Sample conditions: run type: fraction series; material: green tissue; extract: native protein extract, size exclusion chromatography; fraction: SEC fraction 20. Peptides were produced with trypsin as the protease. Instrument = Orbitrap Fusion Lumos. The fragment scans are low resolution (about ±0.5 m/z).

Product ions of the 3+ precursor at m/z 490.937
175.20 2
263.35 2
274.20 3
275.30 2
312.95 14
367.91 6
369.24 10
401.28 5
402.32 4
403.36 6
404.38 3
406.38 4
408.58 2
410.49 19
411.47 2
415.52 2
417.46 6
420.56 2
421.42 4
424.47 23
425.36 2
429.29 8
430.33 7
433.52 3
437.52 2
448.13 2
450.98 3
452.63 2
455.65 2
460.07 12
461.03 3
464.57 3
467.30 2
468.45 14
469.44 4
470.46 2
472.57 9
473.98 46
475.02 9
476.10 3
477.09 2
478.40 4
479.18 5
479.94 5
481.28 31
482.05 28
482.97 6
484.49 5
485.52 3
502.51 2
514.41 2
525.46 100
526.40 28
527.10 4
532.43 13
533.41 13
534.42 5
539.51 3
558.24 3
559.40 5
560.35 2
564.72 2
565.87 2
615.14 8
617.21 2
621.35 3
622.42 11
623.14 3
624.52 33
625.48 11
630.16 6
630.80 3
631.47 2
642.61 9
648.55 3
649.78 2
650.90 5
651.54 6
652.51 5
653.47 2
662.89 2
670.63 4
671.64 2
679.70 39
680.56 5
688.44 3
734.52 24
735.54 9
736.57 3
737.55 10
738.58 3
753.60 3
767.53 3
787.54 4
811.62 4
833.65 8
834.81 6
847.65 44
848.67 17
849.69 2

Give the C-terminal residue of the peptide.
K = lysine.

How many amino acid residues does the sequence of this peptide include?
Number of residues: 14.

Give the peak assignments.
468.45: y4, 525.46: y5 +G, 624.52: y6 +V, 312.95: y6^2+, 737.55: y7 +I, 369.24: y7^2+, 679.70: y13^2+, 421.42: b4, 734.52: b7 +PSE, 847.65: b8 +I, 424.47: b8^2+, 473.98: b9^2+ +V, 403.36: b4-18, 469.44: y4 iso1, 526.40: y5 iso1, 625.48: y6 iso1, 735.54: b7 iso1, 738.58: y7 iso1, 848.67: b8 iso1

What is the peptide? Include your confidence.
* IGLHPSEIVGGYTK (99%)

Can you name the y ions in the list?
y4, y5, y6, y7 and y13.

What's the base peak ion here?
The annotation at m/z 525.46 is y5, which stands for the last 5 residues (GGYTK), charge 1+.

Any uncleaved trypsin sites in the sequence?
No site was missed.

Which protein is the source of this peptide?
CCT-theta (SELMODRAFT_143104, D8R0W3), residues 120 to 133; number of other genes with the same peptide: 1.